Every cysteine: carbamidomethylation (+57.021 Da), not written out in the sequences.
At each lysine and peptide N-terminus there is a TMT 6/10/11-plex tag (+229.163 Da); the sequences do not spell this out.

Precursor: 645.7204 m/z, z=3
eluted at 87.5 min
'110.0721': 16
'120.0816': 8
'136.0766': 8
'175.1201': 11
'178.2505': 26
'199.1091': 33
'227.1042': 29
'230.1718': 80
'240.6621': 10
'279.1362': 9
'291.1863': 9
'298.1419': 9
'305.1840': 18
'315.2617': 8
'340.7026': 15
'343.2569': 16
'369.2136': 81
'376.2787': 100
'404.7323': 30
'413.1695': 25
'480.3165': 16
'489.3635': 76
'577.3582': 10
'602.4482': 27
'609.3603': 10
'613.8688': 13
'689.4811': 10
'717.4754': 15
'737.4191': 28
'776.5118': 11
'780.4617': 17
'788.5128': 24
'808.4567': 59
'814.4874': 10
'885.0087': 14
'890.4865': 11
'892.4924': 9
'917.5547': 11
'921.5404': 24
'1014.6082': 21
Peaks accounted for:
376.2787	y1+
489.3635	y2+
602.4482	y3+
717.4754	y4+
788.5128	y5+
917.5547	y6+
1014.6082	y7+
343.2569	b1+
480.3165	b2+
240.6621	b2++
609.3603	b3+
305.1840	b3++
340.7026	b4++
737.4191	b5+
369.2136	b5++
808.4567	b6+
404.7323	b6++
921.5404	b7+
315.2617	a1+
780.4617	a6+
199.1091	PE-CO internal
227.1042	PE internal
298.1419	PEA internal
413.1695	PEAD internal
110.0721	immonium H
230.1718	intact tag
Peptide matches:
1. LHEAGALPEADLIK - very strong
PTMs: only the fixed ones | Molecular formula: C82[13C]8H149N19[15N]2O25 | Precursor mass error: +7.8 ppm | Bonds covered: 13 of 13 | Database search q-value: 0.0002 | Source protein: Efflux transporter, RND family, MFP subunit (Dhaf_3233, B8G1J9) | Residues: 130-143 | Species: Desulfitobacterium hafniense | Observed mass: 1934.139 Da | Order not fixed by the main ion series: none

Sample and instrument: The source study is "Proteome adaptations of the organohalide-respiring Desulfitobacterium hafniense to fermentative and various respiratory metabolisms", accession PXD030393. The sample originates from Desulfitobacterium hafniense DCB-2. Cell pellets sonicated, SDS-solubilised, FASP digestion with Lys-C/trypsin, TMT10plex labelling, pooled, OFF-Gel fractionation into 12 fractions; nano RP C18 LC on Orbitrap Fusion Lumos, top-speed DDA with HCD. Sample details: strain: DCB-2; material: cells; extract: OFF-Gel peptide fraction; fraction: 02. Digestion of the proteins employed trypsin. The spectra come from Orbitrap Fusion Lumos, and fragmentation was by HCD.